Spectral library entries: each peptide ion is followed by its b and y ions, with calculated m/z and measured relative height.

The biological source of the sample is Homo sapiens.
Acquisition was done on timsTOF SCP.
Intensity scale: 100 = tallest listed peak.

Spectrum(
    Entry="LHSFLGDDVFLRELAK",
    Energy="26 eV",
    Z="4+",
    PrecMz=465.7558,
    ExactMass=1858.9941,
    ms2=[(251.150, 75.9, "b2"), (338.182, 39.5, "b3"), (365.235, 72.2, "y6^2"), (438.769, 51.9, "y7^2"), (485.251, 81.5, "b4"), (488.303, 91.4, "y8^2"), (598.335, 35.8, "b5"), (616.378, 37.6, "y5"), (631.841, 100.0, "y11^2"), (729.462, 36.4, "y6"), (765.391, 7.4, "b13^2"), (876.530, 42.0, "y7")]
)

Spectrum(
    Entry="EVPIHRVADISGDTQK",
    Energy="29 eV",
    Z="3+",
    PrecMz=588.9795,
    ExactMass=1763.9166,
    ms2=[(318.153, 61.2, "y6^2"), (374.695, 86.9, "y7^2"), (376.219, 50.6, "y3"), (451.764, 57.9, "b8^2"), (548.267, 27.6, "y5"), (595.312, 61.9, "y11^2"), (635.299, 24.3, "y6"), (663.842, 70.4, "y12^2"), (695.360, 54.6, "b13^2"), (720.384, 65.1, "y13^2"), (748.384, 49.3, "y7"), (768.910, 100.0, "y14^2"), (902.521, 27.0, "b8"), (1033.516, 55.9, "y10")]
)

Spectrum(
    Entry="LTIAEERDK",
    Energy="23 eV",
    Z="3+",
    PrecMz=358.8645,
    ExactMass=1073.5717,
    ms2=[(338.667, 46.8, "y5^2"), (374.185, 58.6, "y6^2"), (418.241, 69.2, "y3"), (481.251, 92.9, "y8^2"), (547.283, 57.4, "y4"), (676.326, 48.5, "y5"), (747.363, 100.0, "y6"), (860.447, 44.4, "y7")]
)

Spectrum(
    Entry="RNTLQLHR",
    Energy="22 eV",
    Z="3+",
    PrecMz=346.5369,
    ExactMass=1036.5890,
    ms2=[(271.151, 71.7, "b2"), (312.178, 51.7, "y2"), (372.199, 63.4, "b3"), (425.262, 100.0, "y3"), (441.251, 66.2, "y7^2"), (485.283, 31.0, "b4"), (553.320, 68.3, "y4"), (613.342, 30.3, "b5")]
)

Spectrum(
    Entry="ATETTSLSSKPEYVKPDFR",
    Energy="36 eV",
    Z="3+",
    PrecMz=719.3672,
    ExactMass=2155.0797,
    ms2=[(302.135, 63.5, "b3"), (322.187, 55.6, "y2"), (504.230, 50.0, "b5"), (534.267, 41.3, "y4"), (575.798, 82.5, "y9^2"), (662.362, 49.2, "y5"), (683.362, 65.9, "y11^2"), (726.878, 100.0, "y12^2"), (783.420, 87.3, "y13^2"), (791.378, 48.4, "b8"), (826.936, 8.7, "y14^2"), (877.460, 45.2, "y15^2"), (927.983, 68.3, "y16^2"), (991.491, 69.0, "b18^2"), (992.505, 73.8, "y17^2"), (1150.589, 39.7, "y9")]
)

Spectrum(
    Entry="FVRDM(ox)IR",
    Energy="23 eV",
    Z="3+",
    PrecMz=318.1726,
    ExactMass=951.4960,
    ms2=[(288.203, 11.4, "y2"), (353.687, 100.0, "y5^2"), (403.221, 48.1, "y6^2"), (435.238, 33.8, "y3"), (518.272, 32.9, "b4"), (550.265, 54.3, "y4")]
)

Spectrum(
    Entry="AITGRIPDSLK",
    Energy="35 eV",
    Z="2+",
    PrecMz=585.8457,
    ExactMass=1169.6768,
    ms2=[(462.256, 29.8, "y4"), (499.299, 65.8, "b5"), (559.309, 59.0, "y5"), (612.383, 67.7, "b6"), (824.462, 100.0, "b8"), (885.515, 65.8, "y8"), (911.495, 34.2, "b9"), (986.563, 65.8, "y9"), (1024.579, 28.0, "b10")]
)

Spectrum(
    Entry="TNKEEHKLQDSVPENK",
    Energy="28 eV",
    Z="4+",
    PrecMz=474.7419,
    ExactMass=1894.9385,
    ms2=[(261.156, 33.5, "y2"), (390.198, 42.8, "y3"), (434.220, 45.7, "b7^2"), (473.235, 44.9, "b4"), (487.251, 100.0, "y4"), (490.762, 62.8, "b8^2"), (554.791, 36.3, "b9^2"), (586.320, 32.3, "y5"), (602.278, 24.5, "b5"), (612.304, 46.9, "b10^2"), (655.820, 37.1, "b11^2"), (673.352, 50.6, "y6"), (739.337, 26.5, "b6"), (788.378, 28.2, "y7"), (818.402, 46.9, "b14^2"), (867.432, 24.1, "b7"), (980.516, 11.0, "b8")]
)